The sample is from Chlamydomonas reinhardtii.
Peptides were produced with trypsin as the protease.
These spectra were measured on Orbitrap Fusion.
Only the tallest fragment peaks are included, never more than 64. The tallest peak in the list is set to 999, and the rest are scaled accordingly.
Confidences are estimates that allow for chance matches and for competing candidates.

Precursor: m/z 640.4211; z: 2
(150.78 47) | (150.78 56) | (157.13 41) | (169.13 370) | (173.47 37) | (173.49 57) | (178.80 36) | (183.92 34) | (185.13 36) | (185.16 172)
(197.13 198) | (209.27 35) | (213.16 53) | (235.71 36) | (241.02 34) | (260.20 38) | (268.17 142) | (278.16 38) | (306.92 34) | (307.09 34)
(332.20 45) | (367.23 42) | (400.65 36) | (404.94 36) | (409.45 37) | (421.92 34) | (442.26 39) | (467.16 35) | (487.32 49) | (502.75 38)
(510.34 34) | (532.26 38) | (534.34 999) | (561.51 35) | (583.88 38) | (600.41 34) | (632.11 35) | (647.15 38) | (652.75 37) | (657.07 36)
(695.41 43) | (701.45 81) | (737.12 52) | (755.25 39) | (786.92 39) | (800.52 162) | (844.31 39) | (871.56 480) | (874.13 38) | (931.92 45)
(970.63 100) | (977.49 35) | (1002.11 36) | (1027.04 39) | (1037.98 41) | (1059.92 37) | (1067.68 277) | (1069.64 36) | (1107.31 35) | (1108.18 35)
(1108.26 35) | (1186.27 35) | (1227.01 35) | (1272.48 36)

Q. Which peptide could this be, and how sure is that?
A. LVPVAVTLNLLK (99%)

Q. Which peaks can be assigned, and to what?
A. 534.34 y(10)++ | 871.56 y(8) | 169.13 int VP-CO | 1067.68 y(10) | 197.13 int VP | 185.16 a(2) | 800.52 y(7) | 268.17 int PVA | 970.63 y(9) | 701.45 y(6) | 213.16 b(2) | 487.32 y(4) | 367.23 int VPVA | 442.26 int TLNL | 583.88 y(11)++ | 260.20 y(2) | 600.41 y(5)

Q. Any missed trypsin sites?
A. Missed sites: 0.

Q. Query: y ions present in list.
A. y2, y4, y5, y6, y7, y8, y9, y10 and y11.

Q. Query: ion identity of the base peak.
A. That's y(10)++ at m/z 534.34, in other words the last 10 residues (PVAVTLNLLK), charge 2+.